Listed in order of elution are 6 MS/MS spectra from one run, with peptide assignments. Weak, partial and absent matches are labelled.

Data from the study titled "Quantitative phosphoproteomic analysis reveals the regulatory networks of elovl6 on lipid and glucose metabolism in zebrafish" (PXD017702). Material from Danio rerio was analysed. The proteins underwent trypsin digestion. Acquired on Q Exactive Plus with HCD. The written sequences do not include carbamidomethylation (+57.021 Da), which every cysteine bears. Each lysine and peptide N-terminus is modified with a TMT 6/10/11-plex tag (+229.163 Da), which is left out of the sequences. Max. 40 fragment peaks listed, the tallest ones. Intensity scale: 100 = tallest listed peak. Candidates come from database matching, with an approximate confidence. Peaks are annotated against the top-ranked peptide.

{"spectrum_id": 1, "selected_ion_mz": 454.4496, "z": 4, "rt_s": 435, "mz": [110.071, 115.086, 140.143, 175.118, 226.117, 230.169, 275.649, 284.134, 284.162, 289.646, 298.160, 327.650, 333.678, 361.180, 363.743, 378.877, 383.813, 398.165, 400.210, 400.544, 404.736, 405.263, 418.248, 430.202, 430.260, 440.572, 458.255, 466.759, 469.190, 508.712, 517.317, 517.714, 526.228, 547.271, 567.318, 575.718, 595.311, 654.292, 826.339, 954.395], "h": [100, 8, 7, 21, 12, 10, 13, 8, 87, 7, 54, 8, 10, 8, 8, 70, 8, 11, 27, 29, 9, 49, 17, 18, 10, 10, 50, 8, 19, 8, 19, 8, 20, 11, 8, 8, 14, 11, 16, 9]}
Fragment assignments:
m/z 110.07: imm. H
m/z 175.12: y1
m/z 226.12: internal-PQ
m/z 230.17: whole tag
m/z 284.13: y5-H3PO4++
m/z 289.65: b3-NH3++
m/z 298.16: b3++
m/z 327.65: y6-H3PO4++
m/z 333.68: b4++
m/z 361.18: y3
m/z 383.81: y10+++
m/z 398.17: internal-PQGD
m/z 430.20: y4-H3PO4
m/z 430.26: a2
m/z 458.26: b2
m/z 526.23: y10-H3PO4++
m/z 567.32: a3
m/z 595.31: b3
m/z 654.29: y6-H3PO4
m/z 826.34: y8-H3PO4
m/z 954.40: y9-H3PO4
Plausible peptides:
- NNHAPQGDSHS[+79.9663]GER, near certain, 98%

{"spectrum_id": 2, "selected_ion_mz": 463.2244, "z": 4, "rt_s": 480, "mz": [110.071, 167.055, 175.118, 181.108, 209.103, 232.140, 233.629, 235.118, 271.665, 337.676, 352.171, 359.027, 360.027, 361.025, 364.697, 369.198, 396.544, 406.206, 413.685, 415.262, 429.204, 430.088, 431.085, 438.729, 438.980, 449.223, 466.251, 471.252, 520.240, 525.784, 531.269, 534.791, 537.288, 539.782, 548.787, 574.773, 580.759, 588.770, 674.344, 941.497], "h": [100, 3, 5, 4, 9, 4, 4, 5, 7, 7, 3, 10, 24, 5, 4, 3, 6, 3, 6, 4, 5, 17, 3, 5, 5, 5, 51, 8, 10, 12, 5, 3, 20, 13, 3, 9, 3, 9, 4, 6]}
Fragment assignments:
m/z 110.07: imm. H
m/z 175.12: y1
m/z 181.11: internal-HA-CO
m/z 209.10: internal-HA
m/z 232.14: y2
m/z 233.63: y4++
m/z 235.12: internal-PH
m/z 271.67: b3-H3PO4++
m/z 337.68: y6++
m/z 352.17: y3-NH3
m/z 364.70: b5-H3PO4++
m/z 369.20: y3
m/z 406.21: y7++
m/z 413.69: b5++
m/z 438.73: p-H3PO4++++
m/z 438.98: p-H3PO4++++ iso1
m/z 449.22: y4-NH3
m/z 466.25: y4
m/z 471.25: b7-H3PO4++
m/z 520.24: b7++
m/z 537.29: y5
m/z 539.78: b8-H3PO4++
m/z 588.77: b8++
m/z 674.34: y6
m/z 941.50: b7-H3PO4
Plausible peptides:
- RSS[+79.9663]ADVNHHAPHGR, toss-up, 55%
- RS[+79.9663]SADVNHHAPHGR, toss-up, 45%
The doubt is over which residue is modified.

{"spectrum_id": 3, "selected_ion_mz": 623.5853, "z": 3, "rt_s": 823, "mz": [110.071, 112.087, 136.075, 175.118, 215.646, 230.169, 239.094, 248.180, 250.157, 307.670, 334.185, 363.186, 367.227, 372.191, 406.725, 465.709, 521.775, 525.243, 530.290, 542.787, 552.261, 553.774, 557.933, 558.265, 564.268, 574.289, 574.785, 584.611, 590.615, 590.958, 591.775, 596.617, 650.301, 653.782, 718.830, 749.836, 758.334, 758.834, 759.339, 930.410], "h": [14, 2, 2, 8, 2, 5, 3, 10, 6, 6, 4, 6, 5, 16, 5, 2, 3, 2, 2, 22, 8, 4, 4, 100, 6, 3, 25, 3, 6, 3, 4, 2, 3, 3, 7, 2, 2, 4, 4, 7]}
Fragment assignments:
m/z 110.07: imm. H
m/z 112.09: imm. R-NH3
m/z 136.08: imm. Y
m/z 175.12: y1
m/z 215.65: y3++
m/z 230.17: whole tag
m/z 250.16: y4-H3PO4++
m/z 307.67: y5-H3PO4++
m/z 367.23: b1
m/z 372.19: y6-H3PO4++
m/z 465.71: b6-H3PO4++
m/z 530.29: b2
m/z 930.41: b6-H3PO4
Plausible peptides:
- HYS[+79.9663]ESDEDS[+79.9663]VRR, likely, 70%
- HYSES[+79.9663]DEDS[+79.9663]VRR, long shot, 30%
The doubt is over which residue is modified.

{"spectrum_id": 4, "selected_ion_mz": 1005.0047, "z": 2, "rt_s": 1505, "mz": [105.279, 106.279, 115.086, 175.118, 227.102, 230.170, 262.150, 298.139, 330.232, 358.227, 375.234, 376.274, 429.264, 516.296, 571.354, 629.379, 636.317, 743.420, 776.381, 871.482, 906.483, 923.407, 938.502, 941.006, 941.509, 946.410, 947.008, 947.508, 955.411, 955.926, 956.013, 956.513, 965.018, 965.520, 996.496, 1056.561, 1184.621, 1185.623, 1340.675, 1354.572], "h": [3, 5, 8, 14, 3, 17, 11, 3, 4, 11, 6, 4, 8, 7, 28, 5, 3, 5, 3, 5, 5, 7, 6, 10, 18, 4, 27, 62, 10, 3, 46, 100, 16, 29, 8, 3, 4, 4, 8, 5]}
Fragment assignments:
m/z 175.12: y1
m/z 230.17: whole tag
m/z 262.15: y2
m/z 330.23: a1
m/z 358.23: b1
m/z 375.23: y3
m/z 429.26: b2
m/z 516.30: b3
m/z 571.35: y5
m/z 629.38: b4
m/z 743.42: b5
m/z 871.48: b6
m/z 956.01: p-H3PO4++
m/z 956.51: p-H3PO4++ iso1
m/z 996.50: p-NH3++
m/z 1056.56: b8
m/z 1184.62: b9
m/z 1185.62: b9 iso1
m/z 1340.68: b11-H3PO4
Plausible peptides:
- QASLNQANQSS[+79.9663]PVLSR, very likely, 90%
- QASLNQANQS[+79.9663]SPVLSR, long shot, 10%
The doubt is over which residue is modified.

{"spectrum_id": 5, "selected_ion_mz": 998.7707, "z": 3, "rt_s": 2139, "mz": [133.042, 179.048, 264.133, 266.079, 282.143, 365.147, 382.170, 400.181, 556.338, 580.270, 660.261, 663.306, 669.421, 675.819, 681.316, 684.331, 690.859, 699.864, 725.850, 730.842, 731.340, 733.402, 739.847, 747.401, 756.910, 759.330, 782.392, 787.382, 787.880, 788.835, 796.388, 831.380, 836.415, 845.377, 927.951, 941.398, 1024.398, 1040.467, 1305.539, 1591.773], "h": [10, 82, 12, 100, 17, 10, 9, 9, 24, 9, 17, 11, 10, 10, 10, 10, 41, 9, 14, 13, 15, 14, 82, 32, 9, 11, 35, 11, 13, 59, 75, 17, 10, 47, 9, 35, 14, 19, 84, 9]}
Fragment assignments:
m/z 133.04: imm. C(cam)
m/z 179.05: y1
m/z 264.13: internal-PPS-H2O
m/z 266.08: y2
m/z 282.14: internal-PPS
m/z 365.15: y3
m/z 400.18: internal-PSNT
m/z 556.34: b3-H3PO4
m/z 580.27: internal-PPSPSN
m/z 660.26: internal-PSNTME
m/z 669.42: b4-H3PO4
m/z 675.82: b11-H3PO4++
m/z 739.85: b12-H3PO4++
m/z 788.84: b12++
m/z 796.39: b13-H3PO4++
m/z 836.42: b5-H3PO4
m/z 845.38: b13++
m/z 1024.40: y9
m/z 1305.54: y12
m/z 1591.77: b13-H3PO4
Plausible peptides:
- S[+79.9663]RTLS[+79.9663]QGSQGGQLPPSPSNTMEVSC, toss-up, 50%
- SRT[+79.9663]LS[+79.9663]QGSQGGQLPPSPSNTMEVSC, long shot, 20%
- S[+79.9663]RTLSQGS[+79.9663]QGGQLPPSPSNTMEVSC, long shot, 15%
- SRT[+79.9663]LSQGS[+79.9663]QGGQLPPSPSNTMEVSC, long shot, 5%
The doubt is over which residue is modified.

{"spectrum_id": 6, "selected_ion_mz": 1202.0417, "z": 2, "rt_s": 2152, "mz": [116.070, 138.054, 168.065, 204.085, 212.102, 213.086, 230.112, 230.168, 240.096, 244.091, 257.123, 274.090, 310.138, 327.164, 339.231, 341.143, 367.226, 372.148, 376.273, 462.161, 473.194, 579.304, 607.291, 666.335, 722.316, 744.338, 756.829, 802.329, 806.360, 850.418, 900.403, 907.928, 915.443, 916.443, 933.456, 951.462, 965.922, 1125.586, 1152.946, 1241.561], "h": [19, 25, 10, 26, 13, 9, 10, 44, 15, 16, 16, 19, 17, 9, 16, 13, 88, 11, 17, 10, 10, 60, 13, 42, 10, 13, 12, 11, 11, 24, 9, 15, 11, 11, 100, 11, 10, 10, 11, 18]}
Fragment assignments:
m/z 116.07: y1
m/z 212.10: internal-QT-H2O
m/z 213.09: internal-PD
m/z 230.11: internal-QT
m/z 230.17: whole tag
m/z 244.09: internal-DQ
m/z 257.12: internal-QQ
m/z 327.16: y3-H2O
m/z 339.23: a1
m/z 367.23: b1
m/z 372.15: internal-DQQ
m/z 473.19: internal-DQQT
m/z 579.30: b3
m/z 666.34: b4
m/z 722.32: b11++
m/z 802.33: b12++
m/z 850.42: b6
m/z 933.46: b7-H2O
m/z 951.46: b7
m/z 965.92: b15++
Plausible peptides:
- HPDSPSTPIS[+79.9663]DCVLDQQTP, toss-up, 50%
- HPDSPST[+79.9663]PISDCVLDQQTP, toss-up, 45%
The doubt is over which residue is modified.